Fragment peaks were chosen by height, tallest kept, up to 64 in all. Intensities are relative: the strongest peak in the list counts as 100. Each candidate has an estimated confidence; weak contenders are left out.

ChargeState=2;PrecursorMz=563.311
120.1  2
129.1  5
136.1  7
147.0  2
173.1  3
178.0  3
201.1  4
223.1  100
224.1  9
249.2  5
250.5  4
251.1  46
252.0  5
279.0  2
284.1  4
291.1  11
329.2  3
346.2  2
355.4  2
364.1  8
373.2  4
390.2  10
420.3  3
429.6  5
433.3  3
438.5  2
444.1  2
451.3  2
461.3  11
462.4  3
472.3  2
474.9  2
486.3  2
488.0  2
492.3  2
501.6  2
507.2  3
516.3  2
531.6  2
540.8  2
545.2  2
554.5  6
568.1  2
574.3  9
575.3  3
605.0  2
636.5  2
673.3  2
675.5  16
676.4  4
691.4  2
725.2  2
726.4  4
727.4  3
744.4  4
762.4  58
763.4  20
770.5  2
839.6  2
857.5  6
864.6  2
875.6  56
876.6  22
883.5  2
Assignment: SYLSTLAVGSK
Confidence: secure
Formula: C50H84N12O17; Share of listed intensity explained: 77%; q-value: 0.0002; Species: Ruminiclostridium cellulolyticum
Assigned peaks: {"129.1": "y1-H2O", "136.1": "immonium Y", "147.0": "y1", "223.1": "a2", "251.1": "b2", "291.1": "y3", "346.2": "b3-H2O", "364.1": "b3", "390.2": "y4", "433.3": "b4-H2O", "451.3": "b4", "461.3": "y5", "462.4": "y5 M+1", "574.3": "y6", "575.3": "y6 M+1", "675.5": "y7", "676.4": "y7 M+1", "744.4": "y8-H2O", "762.4": "y8", "763.4": "y8 M+1", "857.5": "y9-H2O", "875.6": "y9", "876.6": "y9 M+1"}

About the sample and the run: Sample details: organism: Ruminiclostridium cellulolyticum + Desulfovibrio vulgaris + Methanospirillum hungatei + Methanosaeta concilii; strain: H10 + Hildenborough + JF-1 + GP6; material: cells (quad-culture cell pellet); medium: modified VM medium with 10 g/L cellulose. Proteolytic enzyme: trypsin. Fragment spectra were generated by HCD and measured on LTQ Orbitrap Elite. Low-resolution MS/MS; allow 0.5 m/z on fragment masses.